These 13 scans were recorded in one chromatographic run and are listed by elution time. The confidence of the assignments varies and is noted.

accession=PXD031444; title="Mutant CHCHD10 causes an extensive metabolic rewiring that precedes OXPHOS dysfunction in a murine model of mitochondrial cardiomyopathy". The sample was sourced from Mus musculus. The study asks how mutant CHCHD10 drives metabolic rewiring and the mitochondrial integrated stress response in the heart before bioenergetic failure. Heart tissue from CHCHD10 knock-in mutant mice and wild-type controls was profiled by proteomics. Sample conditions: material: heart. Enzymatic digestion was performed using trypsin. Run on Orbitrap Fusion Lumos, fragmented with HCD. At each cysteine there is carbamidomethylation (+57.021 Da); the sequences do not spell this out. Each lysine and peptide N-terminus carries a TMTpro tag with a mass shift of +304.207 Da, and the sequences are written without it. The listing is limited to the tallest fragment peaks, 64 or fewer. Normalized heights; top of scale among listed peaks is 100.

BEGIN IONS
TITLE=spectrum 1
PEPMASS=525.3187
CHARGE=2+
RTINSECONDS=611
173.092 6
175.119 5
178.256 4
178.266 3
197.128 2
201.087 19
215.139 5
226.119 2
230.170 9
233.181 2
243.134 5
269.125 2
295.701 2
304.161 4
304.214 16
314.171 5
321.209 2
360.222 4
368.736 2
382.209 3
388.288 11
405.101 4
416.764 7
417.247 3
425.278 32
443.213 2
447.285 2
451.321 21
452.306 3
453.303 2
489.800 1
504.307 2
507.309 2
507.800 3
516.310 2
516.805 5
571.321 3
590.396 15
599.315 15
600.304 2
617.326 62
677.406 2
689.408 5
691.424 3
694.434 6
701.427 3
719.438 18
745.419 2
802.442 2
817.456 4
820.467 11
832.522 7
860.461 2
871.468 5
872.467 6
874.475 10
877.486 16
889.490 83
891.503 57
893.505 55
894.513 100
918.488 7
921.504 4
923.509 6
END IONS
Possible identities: no confident match

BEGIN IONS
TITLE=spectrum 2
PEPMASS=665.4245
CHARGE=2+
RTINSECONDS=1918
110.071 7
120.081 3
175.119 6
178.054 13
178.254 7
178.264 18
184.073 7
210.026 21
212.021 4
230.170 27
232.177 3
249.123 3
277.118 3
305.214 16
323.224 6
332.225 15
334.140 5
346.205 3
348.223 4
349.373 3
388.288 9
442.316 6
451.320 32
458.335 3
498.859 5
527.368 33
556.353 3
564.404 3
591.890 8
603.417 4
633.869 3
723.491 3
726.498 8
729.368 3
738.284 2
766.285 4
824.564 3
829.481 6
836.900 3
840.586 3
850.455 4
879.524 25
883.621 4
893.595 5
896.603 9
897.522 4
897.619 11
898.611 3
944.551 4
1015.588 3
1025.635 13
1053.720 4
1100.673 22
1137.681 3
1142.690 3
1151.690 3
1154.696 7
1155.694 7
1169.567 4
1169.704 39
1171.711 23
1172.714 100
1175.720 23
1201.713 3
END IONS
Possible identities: none found

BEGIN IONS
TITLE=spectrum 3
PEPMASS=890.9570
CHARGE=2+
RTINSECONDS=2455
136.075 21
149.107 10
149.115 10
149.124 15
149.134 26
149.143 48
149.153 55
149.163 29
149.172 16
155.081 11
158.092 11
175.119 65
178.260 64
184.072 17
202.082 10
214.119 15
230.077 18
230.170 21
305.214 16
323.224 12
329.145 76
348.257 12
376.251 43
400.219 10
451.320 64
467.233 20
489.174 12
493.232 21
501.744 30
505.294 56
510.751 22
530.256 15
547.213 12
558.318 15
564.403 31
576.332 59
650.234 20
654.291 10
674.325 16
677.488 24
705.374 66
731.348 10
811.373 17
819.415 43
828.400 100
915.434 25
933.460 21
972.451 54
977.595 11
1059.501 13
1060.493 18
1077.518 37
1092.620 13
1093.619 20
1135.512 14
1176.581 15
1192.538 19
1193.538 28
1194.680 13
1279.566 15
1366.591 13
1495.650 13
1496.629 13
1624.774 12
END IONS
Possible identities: no confident match
Seems to contain ions of: AEAENNSGVESSGYGSPGPTWDR (3+, m/z 891.08): 175.119: y1, 505.294: b2, 576.332: b3, 674.325: y5, 705.374: b4, 731.348: y6, 819.415: b5, 828.400: y7, 915.434: y8, 933.460: b6, 972.451: y9, 1077.518: b8, 1135.512: y10, 1176.581: b9, 1192.538: y11, 1279.566: y12, 1495.650: y14

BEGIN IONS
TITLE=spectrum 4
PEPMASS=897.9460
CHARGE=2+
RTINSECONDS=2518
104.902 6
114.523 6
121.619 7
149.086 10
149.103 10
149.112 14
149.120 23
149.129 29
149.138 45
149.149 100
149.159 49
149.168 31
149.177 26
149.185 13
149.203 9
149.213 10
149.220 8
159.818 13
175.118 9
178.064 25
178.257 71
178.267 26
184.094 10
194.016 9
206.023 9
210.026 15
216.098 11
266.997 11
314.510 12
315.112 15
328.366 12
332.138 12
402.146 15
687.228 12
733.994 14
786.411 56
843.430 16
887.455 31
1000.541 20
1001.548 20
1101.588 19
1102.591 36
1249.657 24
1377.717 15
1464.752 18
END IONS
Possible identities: no reliable match

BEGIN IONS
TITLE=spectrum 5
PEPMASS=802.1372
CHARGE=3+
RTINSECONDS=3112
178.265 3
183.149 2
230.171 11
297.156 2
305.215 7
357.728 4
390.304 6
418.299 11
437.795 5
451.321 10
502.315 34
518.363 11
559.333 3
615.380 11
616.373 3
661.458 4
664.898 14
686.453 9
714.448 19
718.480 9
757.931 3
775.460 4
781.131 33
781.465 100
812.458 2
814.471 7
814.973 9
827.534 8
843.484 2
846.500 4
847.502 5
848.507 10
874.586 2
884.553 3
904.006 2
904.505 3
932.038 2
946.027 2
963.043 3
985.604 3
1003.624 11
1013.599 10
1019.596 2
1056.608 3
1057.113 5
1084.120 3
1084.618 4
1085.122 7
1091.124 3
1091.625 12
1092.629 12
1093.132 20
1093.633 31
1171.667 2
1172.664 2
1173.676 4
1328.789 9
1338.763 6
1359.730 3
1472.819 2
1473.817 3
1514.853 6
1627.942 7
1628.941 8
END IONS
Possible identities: none found

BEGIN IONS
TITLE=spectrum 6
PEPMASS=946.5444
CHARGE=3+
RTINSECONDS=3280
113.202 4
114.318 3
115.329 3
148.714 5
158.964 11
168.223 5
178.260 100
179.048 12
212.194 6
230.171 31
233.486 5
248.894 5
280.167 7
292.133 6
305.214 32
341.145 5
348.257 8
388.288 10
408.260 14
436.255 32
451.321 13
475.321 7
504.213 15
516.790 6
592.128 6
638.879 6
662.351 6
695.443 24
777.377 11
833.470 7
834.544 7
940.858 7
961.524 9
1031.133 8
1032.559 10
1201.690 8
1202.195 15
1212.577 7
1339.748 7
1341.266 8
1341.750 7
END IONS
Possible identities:
* MPEDGLSEDKKPFK | favoured
Ions assigned: 305.214: tag ion, 408.260: a1, 436.255: b1, 451.321: y1, 662.351: b3, 695.443: y3, 777.377: b4, 1031.133: y10(2+), 1201.690: y13(2+), 1202.195: y13(2+) iso1

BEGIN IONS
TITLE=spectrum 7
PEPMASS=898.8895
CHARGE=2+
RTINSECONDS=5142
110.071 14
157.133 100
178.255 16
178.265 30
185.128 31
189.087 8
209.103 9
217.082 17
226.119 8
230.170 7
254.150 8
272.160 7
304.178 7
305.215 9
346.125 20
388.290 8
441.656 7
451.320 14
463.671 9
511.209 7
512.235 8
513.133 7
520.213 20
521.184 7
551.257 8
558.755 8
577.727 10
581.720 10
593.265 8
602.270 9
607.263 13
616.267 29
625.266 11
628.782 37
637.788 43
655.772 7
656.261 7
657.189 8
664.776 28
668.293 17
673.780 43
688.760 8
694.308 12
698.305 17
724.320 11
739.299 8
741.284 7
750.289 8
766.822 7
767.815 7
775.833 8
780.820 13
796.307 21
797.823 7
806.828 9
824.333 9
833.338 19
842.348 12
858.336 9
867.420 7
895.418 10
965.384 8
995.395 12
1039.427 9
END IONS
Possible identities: unassigned

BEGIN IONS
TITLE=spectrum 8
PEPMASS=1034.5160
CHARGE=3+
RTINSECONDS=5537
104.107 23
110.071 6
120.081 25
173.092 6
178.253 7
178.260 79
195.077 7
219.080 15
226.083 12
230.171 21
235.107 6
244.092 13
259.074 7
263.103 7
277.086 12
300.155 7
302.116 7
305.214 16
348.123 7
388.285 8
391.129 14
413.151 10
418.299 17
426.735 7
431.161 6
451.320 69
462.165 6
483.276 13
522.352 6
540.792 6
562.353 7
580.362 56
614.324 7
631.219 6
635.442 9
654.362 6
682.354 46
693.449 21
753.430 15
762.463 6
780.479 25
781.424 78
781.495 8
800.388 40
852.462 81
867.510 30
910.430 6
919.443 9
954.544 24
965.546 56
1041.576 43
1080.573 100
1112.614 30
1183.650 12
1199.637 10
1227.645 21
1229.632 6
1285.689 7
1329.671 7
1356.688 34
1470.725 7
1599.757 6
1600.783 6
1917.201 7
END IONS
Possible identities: unknown

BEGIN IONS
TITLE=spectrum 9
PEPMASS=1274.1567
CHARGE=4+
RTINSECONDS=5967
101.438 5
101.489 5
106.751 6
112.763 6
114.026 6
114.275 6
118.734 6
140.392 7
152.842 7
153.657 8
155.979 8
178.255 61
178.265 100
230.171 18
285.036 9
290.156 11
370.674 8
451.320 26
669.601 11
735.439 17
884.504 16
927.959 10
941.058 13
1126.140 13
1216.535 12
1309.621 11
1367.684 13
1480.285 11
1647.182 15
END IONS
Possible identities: none found

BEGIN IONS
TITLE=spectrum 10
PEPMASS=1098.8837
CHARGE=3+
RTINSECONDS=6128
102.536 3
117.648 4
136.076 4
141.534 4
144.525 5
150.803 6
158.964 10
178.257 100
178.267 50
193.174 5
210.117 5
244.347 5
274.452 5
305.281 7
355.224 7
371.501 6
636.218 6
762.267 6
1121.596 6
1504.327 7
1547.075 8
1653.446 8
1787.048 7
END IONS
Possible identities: no peptide assigned

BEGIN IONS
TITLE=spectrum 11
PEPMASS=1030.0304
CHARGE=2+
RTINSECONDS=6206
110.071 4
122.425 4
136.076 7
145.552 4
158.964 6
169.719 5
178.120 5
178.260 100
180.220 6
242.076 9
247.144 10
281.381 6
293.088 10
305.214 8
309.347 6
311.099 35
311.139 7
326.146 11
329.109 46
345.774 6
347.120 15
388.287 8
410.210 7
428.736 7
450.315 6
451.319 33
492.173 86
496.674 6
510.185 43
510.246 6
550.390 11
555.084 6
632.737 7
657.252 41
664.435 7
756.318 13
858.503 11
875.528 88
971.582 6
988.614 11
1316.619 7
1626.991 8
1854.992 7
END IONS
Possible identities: no peptide assigned

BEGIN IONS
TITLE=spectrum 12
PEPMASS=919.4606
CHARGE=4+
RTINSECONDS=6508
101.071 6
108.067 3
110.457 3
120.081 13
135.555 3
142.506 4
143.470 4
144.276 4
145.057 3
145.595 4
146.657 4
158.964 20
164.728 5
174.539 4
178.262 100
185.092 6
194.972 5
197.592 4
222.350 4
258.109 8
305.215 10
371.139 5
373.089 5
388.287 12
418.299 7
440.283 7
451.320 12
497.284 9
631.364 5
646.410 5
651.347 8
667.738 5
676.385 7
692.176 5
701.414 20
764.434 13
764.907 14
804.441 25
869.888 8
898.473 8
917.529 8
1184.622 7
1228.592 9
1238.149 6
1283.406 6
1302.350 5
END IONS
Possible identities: none found

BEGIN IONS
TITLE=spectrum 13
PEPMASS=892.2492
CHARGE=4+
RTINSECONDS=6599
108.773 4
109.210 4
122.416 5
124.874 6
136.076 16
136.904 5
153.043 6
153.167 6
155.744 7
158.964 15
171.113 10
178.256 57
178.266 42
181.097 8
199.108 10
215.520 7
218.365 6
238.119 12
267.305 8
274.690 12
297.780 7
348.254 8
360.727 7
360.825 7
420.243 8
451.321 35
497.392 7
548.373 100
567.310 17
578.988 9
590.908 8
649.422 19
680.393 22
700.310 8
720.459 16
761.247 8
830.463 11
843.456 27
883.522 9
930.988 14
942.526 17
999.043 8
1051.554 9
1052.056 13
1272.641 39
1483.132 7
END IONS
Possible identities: unidentified